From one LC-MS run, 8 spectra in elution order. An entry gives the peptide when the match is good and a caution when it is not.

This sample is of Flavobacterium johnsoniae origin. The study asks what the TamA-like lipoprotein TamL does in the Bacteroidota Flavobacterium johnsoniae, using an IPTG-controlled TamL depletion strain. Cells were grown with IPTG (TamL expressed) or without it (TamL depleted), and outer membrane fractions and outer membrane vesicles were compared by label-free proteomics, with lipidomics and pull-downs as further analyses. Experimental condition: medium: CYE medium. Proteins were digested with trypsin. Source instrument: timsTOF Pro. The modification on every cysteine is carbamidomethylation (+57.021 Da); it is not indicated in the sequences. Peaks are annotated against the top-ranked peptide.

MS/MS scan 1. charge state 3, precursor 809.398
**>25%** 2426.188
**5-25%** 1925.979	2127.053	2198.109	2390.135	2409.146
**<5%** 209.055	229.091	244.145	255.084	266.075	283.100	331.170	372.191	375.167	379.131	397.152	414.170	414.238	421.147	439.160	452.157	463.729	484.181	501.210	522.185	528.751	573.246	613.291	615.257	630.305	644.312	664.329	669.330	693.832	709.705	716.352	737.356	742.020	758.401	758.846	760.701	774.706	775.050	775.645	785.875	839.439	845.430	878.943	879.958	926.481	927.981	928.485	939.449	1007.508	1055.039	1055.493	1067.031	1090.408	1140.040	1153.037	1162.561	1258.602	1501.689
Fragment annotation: y8 (839.44), y9^2 (463.73), y10 (1055.49), y18^2 (927.98), y19 (1925.98), y21 (2127.05), y22 (2198.11), b2 (229.09), b4 (414.17), b5 (501.21), b13 (1258.60), y21-H2O^2 (1055.04), b3-NH3 (283.10), b4-NH3 (397.15), b5-NH3 (484.18), b16-NH3^2 (785.88), p (2426.19), y18^2 isotope (928.49)
Call: NNANSAVSGKVESIESGKDGYTAK
Posterior probability: 90%

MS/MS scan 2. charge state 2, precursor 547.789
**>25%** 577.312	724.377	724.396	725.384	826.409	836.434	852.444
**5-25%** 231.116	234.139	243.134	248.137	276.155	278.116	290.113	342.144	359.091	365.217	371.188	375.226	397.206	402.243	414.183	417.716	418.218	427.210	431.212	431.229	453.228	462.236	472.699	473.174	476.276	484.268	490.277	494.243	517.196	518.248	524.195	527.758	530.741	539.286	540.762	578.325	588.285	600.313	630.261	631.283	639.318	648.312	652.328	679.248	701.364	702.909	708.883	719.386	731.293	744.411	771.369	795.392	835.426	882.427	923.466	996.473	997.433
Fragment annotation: y2 (276.16), y3 (375.23), y4 (476.28), y5 (577.31), y6 (724.40), y7 (852.44), b2 (243.13), b3 (371.19), y7-NH3 (835.43), y7-H2O^2 (417.72), y7-NH3^2 (418.22), p-NH3^2 (539.29), internal TTVE (431.21)
Call: EIQFTTVEK
Posterior probability: 99%

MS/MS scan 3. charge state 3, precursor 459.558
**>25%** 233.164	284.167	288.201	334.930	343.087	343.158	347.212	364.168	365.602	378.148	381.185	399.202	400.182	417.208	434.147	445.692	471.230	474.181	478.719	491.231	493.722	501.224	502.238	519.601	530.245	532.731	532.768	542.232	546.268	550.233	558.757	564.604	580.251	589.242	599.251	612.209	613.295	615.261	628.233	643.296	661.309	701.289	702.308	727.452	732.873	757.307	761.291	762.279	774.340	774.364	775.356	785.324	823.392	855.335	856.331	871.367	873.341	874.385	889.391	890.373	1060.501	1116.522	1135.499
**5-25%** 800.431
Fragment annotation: y2 (284.17), y3 (399.20), y4 (546.27), y6 (774.36), y7 (889.39), y9^2 (530.25), y10 (1116.52), y10^2 (558.76), y3-H2O (381.19), y5-NH3 (643.30), y7-H2O (871.37), y10-NH3^2 (550.23), a2 (233.16), internal GLDN (400.18)
Call: LFGGLDNNFDHK
Posterior probability: 99%

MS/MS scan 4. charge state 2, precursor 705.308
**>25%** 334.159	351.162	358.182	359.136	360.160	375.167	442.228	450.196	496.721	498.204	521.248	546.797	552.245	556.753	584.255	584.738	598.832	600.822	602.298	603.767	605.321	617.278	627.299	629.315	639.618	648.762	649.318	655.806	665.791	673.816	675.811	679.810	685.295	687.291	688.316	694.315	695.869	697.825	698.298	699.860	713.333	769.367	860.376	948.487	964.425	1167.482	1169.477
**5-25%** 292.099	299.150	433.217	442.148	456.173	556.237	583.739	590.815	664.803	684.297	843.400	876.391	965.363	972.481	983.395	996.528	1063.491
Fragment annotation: y6 (713.33), y7 (876.39), y10 (1167.48), y10^2 (584.26), y11^2 (648.76), y10-CH4SO^2 (552.25)
Call: LEGM[Oxidation]SYSQFM[Oxidation]GK
Posterior probability: 90%

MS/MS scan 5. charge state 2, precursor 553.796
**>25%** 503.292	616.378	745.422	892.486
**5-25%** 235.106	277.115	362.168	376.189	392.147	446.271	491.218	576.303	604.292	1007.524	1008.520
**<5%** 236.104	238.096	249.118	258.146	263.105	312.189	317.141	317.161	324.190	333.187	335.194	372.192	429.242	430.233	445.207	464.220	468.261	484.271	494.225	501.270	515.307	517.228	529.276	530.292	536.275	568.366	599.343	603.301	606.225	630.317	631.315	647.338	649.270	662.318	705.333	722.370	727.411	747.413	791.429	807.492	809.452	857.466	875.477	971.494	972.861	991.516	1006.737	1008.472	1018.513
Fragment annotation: y3 (333.19), y4 (446.27), y5 (503.29), y6 (616.38), y7 (745.42), y8 (892.49), y9 (1007.52), b3 (362.17), b4 (491.22), b5 (604.29), y4-NH3 (429.24), y6-NH3 (599.34), y7-H2O (727.41), y8-NH3 (875.48), a5 (576.30), internal FE (277.12), internal DFE (392.15)
Call: VDFELGLASR
Posterior probability: 99%

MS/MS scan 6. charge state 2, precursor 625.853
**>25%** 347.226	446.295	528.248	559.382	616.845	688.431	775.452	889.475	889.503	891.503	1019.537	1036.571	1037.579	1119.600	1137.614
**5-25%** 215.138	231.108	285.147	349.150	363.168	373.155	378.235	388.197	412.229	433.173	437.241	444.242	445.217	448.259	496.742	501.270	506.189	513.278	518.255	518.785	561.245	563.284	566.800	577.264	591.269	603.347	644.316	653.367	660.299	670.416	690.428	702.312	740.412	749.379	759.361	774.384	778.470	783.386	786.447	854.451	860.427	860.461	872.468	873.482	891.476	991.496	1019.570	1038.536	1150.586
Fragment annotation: y3 (347.23), y4 (446.30), y5 (559.38), y6 (688.43), y7 (775.45), y8 (889.50), y9 (1036.57), y9^2 (518.79), y10 (1137.61), b2 (215.14), b5 (563.28), b9 (991.50), y6-H2O (670.42), y8-NH3 (872.47), y9-NH3 (1019.54), y10-H2O (1119.60), p-H2O^2 (616.85), internal FNS (349.15), internal TFN (363.17)
Call: ITFNSEIVSLK
Posterior probability: 99%

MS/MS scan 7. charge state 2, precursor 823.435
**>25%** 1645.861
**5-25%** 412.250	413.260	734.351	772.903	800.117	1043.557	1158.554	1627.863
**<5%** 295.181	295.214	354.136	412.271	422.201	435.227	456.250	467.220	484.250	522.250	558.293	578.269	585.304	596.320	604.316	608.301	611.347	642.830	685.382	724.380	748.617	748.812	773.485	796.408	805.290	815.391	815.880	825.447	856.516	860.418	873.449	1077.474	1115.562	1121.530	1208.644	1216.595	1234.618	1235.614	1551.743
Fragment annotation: y4 (412.25), y7 (685.38), y11 (1043.56), y15^2 (724.38), y16^2 (772.90), b5 (456.25), b7 (734.35), b13 (1234.62), b6-H2O (585.30), b13-H2O (1216.60), p (1645.86), b13 isotope (1235.61)
Call: TPIGSFMGGLSSVPAPK
Posterior probability: 90%

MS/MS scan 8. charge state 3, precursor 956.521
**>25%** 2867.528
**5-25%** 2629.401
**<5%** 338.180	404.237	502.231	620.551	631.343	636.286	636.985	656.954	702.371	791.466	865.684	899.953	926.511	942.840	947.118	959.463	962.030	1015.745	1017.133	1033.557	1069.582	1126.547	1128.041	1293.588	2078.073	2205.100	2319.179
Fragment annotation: y5 (631.34), y19 (2205.10), y23 (2629.40), b3 (338.18), b7 (791.47)
Call: THVVIIQAVLDRDVYQDVATIDVER
Posterior probability: 60%
Alternative assignments: something unlisted (40%)